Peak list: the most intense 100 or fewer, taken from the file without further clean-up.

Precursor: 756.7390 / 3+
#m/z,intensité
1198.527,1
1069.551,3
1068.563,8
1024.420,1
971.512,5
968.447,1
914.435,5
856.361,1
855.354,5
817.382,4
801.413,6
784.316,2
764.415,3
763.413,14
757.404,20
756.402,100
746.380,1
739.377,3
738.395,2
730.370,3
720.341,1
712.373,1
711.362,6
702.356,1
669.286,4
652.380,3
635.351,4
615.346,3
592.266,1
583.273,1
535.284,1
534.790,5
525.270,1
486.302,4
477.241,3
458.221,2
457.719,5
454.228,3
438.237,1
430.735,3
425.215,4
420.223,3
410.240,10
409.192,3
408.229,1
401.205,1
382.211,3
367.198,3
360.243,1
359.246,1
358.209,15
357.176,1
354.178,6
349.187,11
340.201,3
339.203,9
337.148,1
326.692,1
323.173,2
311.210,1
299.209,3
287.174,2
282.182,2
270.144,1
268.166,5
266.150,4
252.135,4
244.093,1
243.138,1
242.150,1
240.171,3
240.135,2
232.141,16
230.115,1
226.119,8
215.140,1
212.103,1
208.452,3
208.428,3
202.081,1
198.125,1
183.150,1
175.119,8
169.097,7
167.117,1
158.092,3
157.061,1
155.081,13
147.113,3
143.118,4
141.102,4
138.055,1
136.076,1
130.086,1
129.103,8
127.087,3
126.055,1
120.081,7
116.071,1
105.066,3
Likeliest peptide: APLQPQQPPATAPGIADEKPGGK
Est. probability: 0.99
PTMs: none; Elemental formula: C100H162N28O32; Mass error: +1.8 ppm; Matched intensity: 35%; Backbone bonds with an ion: 13 of 22; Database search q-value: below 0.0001; Taxon: Felis catus; Precursor neutral mass: 2267.195 Da; Stretches of unproven order: A1-P2, P5-Q6, P8-A12, G14-I15, P20-G22
What each peak is: 147.113 [y1]; 358.209 [y4]; 486.302 [y5]; 615.346 [y6]; 730.370 [y7]; 801.413 [y8]; 401.205 [y8++]; 971.512 [y10]; 1068.563 [y11]; 534.790 [y11++]; 169.097 [b2]; 282.182 [b3]; 410.240 [b4]; 635.351 [b6]; 763.413 [b7]; 129.103 [y1-H2O]; 130.086 [y1-NH3]; 357.176 [y7-NH3++]; 746.380 [b7-NH3]; 141.102 [a2]; 212.103 [internal-PGG]; 226.119 [internal-APG]; 242.150 [internal-GIA]; 252.135 [internal-PAT-H2O]; 266.150 [internal-PPA]; 268.166 [internal-PGI]; 270.144 [internal-PAT]; 323.173 [internal-QPP]; 339.203 [internal-PLQ]; 354.178 [internal-QPQ]; 367.198 [internal-PPAT]; 438.237 [internal-PPATA]; 454.228 [internal-PGIAD]; 535.284 [internal-PPATAP]; 583.273 [internal-PGIADE]; 764.415 [b7 M+1]

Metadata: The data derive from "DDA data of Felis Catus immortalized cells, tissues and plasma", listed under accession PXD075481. Sampled organism(s): Felis catus. The sample: material: brain tissue; health: healthy. The digesting enzyme was trypsin. For these measurements the instrument was Q Exactive HF and fragmentation was done by HCD.